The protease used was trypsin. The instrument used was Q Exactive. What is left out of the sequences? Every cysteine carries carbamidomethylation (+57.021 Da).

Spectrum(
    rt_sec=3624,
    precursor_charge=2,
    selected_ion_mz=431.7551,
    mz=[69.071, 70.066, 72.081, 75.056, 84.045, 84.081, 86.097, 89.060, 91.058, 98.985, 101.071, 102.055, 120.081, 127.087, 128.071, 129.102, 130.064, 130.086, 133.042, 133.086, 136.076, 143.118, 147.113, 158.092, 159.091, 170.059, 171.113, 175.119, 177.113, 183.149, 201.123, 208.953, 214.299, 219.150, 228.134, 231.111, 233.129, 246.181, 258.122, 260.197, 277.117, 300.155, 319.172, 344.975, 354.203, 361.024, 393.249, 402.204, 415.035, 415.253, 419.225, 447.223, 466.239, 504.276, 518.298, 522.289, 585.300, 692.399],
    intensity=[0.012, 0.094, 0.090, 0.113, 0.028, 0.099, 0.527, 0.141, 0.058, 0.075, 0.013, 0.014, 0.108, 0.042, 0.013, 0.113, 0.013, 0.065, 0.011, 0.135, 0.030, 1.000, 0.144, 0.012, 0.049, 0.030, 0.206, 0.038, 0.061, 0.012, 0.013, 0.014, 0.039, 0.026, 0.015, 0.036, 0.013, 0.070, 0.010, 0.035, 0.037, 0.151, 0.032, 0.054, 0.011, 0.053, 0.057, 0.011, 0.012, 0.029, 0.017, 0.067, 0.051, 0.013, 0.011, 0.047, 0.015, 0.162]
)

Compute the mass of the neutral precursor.
It is 861.496 Da, since (m/z − 1.00728) × 2 gives that value.

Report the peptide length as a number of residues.
Length: 8 residues.

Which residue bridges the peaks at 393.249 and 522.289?
The distance between the peaks is 129.040, which fits the residue mass of glutamate (E), 129.043.

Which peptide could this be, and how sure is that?
GIGLEFVK (99%)

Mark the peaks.
  143.118 a2
  86.097 imm L/I
  171.113 b2
  692.399 y6
  300.155 int GLE
  147.113 y1
  129.102 y1-H2O
  120.081 imm F
  84.081 imm K-NH3
  72.081 imm V
  246.181 y2
  447.223 int GLEF
  130.086 y1-NH3
  393.249 y3
  522.289 y4
  277.117 int EF
  84.045 imm E-H2O
  228.134 b3
  102.055 imm E
  504.276 y4-H2O